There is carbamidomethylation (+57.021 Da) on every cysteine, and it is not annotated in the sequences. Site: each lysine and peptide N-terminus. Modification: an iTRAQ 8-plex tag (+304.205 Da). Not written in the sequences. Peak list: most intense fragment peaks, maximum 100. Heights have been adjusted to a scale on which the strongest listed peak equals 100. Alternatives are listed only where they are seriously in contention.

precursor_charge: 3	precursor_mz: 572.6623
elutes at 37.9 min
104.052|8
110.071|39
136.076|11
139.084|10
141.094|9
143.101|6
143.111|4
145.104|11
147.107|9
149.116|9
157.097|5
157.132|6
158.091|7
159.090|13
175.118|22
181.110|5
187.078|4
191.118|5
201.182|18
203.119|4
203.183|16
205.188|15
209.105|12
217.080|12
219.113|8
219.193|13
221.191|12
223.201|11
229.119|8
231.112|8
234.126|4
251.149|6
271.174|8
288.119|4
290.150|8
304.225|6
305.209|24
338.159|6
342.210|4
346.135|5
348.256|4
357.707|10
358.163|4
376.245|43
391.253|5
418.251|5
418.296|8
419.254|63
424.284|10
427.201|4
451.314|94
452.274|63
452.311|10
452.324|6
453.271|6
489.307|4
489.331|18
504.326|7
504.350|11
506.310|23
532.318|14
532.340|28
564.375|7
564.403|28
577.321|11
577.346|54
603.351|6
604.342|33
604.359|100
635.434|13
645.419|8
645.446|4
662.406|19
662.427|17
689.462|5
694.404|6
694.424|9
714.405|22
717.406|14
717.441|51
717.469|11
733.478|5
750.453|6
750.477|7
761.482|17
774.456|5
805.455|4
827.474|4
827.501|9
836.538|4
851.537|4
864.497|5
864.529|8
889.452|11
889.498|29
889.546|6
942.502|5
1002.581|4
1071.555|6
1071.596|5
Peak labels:
110.071 → H immonium
158.091 → y1-NH3
175.118 → y1
271.174 → y2-NH3
290.150 → int. AFA
342.210 → y3-NH3
357.707 → y6(2+)
358.163 → int. IED
391.253 → a1
419.254 → b1
504.350 → a2
506.310 → y4
532.340 → b2
577.346 → y5
645.419 → b3
714.405 → y6
774.456 → b4
827.501 → y7
889.498 → b5
942.502 → y8
1002.581 → b6
1071.555 → y9
Putative IDs:
* NLIEDIHAFAIR [0.99]
Modified residues: only the fixed ones | Theoretical neutral mass: 1714.9673 Da | Error: -1.3 ppm | Intensity explained: 27% | Cleavages seen: 9 of 11 | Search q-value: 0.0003 | Organism: Felis catus | Precursor neutral mass: 1714.965 Da

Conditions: The sample was sourced from Felis catus. Experimental condition: time: 7 days post-infection. Proteins were proteolysed with trypsin. The instrument was TripleTOF 5600.